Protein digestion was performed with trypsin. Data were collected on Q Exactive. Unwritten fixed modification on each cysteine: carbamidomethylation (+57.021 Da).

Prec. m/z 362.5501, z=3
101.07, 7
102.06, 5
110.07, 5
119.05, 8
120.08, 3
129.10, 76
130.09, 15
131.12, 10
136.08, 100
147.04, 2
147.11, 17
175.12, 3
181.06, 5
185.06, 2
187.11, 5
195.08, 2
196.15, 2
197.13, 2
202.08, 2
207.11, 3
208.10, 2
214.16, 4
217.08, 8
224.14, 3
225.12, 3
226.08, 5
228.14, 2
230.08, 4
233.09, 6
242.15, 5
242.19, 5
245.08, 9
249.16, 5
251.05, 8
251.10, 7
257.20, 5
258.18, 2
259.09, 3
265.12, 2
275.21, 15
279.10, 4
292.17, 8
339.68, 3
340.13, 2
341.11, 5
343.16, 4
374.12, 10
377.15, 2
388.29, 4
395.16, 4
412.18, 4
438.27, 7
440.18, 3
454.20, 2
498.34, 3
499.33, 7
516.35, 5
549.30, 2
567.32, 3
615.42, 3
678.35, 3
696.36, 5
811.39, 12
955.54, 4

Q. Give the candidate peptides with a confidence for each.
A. LQNDVQLKK
Confidence: 0.99

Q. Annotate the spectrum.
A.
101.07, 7 immonium Q
102.06, 5 n/a
110.07, 5 n/a
119.05, 8 n/a
120.08, 3 n/a
129.10, 76 y1-H2O
130.09, 15 y1-NH3
131.12, 10 n/a
136.08, 100 n/a
147.04, 2 n/a
147.11, 17 y1
175.12, 3 n/a
181.06, 5 n/a
185.06, 2 n/a
187.11, 5 n/a
195.08, 2 n/a
196.15, 2 n/a
197.13, 2 n/a
202.08, 2 n/a
207.11, 3 n/a
208.10, 2 n/a
214.16, 4 a2
217.08, 8 n/a
224.14, 3 b2-H2O
225.12, 3 b2-NH3
226.08, 5 n/a
228.14, 2 n/a
230.08, 4 n/a
233.09, 6 n/a
242.15, 5 b2
242.19, 5 n/a
245.08, 9 n/a
249.16, 5 n/a
251.05, 8 n/a
251.10, 7 n/a
257.20, 5 y2-H2O
258.18, 2 y2-NH3
259.09, 3 n/a
265.12, 2 n/a
275.21, 15 y2
279.10, 4 n/a
292.17, 8 n/a
339.68, 3 n/a
340.13, 2 n/a
341.11, 5 n/a
343.16, 4 n/a
374.12, 10 n/a
377.15, 2 n/a
388.29, 4 y3
395.16, 4 n/a
412.18, 4 n/a
438.27, 7 n/a
440.18, 3 n/a
454.20, 2 b4-NH3
498.34, 3 y4-H2O
499.33, 7 y4-NH3
516.35, 5 y4
549.30, 2 n/a
567.32, 3 n/a
615.42, 3 y5
678.35, 3 n/a
696.36, 5 n/a
811.39, 12 n/a
955.54, 4 n/a

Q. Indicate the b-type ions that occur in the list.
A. b2.

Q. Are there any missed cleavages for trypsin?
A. Cleavage did not occur after K8; the total is 1.

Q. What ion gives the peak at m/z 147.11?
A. Ion y1 is the peak at m/z 147.11: the last residue (K), charge 1+.